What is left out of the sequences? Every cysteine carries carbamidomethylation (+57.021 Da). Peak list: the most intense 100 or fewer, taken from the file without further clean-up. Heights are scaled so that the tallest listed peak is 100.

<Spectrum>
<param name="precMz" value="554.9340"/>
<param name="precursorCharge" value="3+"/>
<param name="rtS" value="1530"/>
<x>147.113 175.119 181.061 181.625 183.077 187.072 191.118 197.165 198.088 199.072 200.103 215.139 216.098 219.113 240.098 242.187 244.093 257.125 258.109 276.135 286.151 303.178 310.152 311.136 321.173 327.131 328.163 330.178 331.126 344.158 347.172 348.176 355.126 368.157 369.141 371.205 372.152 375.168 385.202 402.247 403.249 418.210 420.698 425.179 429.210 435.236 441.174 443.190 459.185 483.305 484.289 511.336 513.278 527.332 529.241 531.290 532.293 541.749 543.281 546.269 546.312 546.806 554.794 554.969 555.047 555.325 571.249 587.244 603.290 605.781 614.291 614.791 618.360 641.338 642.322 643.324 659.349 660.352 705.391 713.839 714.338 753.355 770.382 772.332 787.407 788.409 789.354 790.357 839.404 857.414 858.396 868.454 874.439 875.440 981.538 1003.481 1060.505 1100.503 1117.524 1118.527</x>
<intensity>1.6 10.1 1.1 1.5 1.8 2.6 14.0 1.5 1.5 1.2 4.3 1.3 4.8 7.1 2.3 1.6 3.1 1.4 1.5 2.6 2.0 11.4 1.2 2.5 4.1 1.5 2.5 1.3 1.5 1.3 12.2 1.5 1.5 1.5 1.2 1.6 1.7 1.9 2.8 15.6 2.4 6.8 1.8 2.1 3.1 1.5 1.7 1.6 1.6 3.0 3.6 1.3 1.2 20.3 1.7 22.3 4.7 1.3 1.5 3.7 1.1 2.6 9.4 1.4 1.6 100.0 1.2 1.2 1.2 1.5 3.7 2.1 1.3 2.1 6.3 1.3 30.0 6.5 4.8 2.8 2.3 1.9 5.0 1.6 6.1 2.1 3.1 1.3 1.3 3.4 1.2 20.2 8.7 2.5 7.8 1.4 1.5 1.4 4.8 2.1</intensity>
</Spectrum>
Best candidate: AFQAQGGESQQEVQR [very high, 99%]
Modifications: none; Mass error: +2.6 ppm; Bonds covered: 13 of 14; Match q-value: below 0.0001; Stretches of unproven order: A1-F2
Explained peaks: y1+ 175.119, y2+ 303.178, y3+ 402.247, y4+ 531.290, y5+ 659.349, y5++ 330.178, y6+ 787.407, y7+ 874.439, y8+ 1003.481, y9+ 1060.505, y10+ 1117.524, b2+ 219.113, b3+ 347.172, b4+ 418.210, b5+ 546.269, b6+ 603.290, b8+ 789.354, y2-NH3+ 286.151, y4-H2O+ 513.278, y5-H2O+ 641.338, y5-NH3+ 642.322, y5-H2O++ 321.173, y6-NH3+ 770.382, y6-H2O++ 385.202, y7-NH3+ 857.414, y7-NH3++ 429.210, y10-NH3+ 1100.503, y11-H2O++ 614.291, y13-H2O++ 713.839, b5-NH3+ 529.241, b8-NH3+ 772.332, a2+ 191.118, int. GE 187.072, int. SQ-H2O 198.088, int. QA 200.103, int. SQ 216.098, int. QE-H2O 240.098, int. GGE 244.093, int. QQ 257.125, int. QE 258.109, int. FQ 276.135, int. QAQ 328.163, int. GGES 331.126, int. SQQ 344.158, int. QGGE 372.152, b3+ 13C 348.176, y3+ 13C 403.249, y4+ 13C 532.293, y11-H2O++ 13C 614.791, y5-NH3+ 13C 643.324, y5+ 13C 660.352, y13-H2O++ 13C 714.338, y6+ 13C 788.409, b8+ 13C 790.357, y7+ 13C 875.440, y10+ 13C 1118.527
Looks chimeric with: KIYSTLAGTR (2+, m/z 555.32): b2+ 242.187, y6+ 618.360, y7+ 705.391, y8+ 868.454, y9+ 981.538

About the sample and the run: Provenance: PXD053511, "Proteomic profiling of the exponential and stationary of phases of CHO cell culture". Origin (species): Cricetulus griseus. The sample: strain: CHO-K1GS (non-antibody producing); material: cell pellet; medium: CD FortiCHO with 4 mM L-glutamine; treatment: cycloheximide before harvest; dose: 100 µg/ml for 5 min; time: 96 h (exponential phase). Proteins were subjected to digestion with trypsin. Mass spectrometer Orbitrap Eclipse, fragmentation HCD.